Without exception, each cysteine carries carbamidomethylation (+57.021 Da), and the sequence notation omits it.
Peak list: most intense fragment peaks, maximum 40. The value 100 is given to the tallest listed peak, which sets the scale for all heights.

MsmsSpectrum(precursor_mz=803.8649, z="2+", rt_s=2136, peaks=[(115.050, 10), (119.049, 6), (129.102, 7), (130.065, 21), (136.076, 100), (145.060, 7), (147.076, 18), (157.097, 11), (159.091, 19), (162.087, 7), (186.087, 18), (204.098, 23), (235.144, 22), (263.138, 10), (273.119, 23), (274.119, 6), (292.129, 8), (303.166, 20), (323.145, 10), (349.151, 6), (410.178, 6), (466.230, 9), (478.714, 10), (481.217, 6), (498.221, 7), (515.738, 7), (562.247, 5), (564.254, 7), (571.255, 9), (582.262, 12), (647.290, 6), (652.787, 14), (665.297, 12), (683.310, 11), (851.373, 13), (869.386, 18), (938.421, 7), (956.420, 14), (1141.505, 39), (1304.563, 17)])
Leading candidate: NAHSATTWSGQYVGGA (0.99)
Chemical formula: C69H99N21O24
Monoisotopic mass: 1605.7172 Da
Precursor mass error: -1.2 ppm
Matched intensity: 91%
Bonds covered: 12 of 15
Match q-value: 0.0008
From protein: Streptavidin (P22629)
Location: 109-124
Specificity: one end was not made by the enzyme
Peak labels: internal GG 115.05 | internal VG-CO 129.10 | immonium Y 136.08 | internal SG 145.06 | y2 147.08 | internal VG 157.10 | immonium W 159.09 | b2 186.09 | y3 204.10 | internal YV-CO 235.14 | internal YV 263.14 | internal SGQ 273.12 | internal WS 274.12 | internal QY 292.13 | y4 303.17 | b3 323.15 | internal GQY 349.15 | b4 410.18 | y5 466.23 | b9^2 478.71 | b5 481.22 | b10-H2O^2 498.22 | b11-H2O^2 562.25 | b6-H2O 564.25 | b11^2 571.26 | b6 582.26 | b12^2 652.79 | b7-H2O 665.30 | b7 683.31 | b8-H2O 851.37 | b8 869.39 | b9 956.42 | b11 1141.51 | b12 1304.56

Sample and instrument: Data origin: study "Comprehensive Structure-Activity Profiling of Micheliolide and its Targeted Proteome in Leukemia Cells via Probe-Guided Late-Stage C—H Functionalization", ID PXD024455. The sample is from Homo sapiens. The sample: strain: M9-ENL1; material: cell lysate; extract: neutravidin pull-down with biotinylated micheliolide probe. The sample was digested using trypsin. For these measurements the instrument was Q Exactive Plus and fragmentation was done by HCD.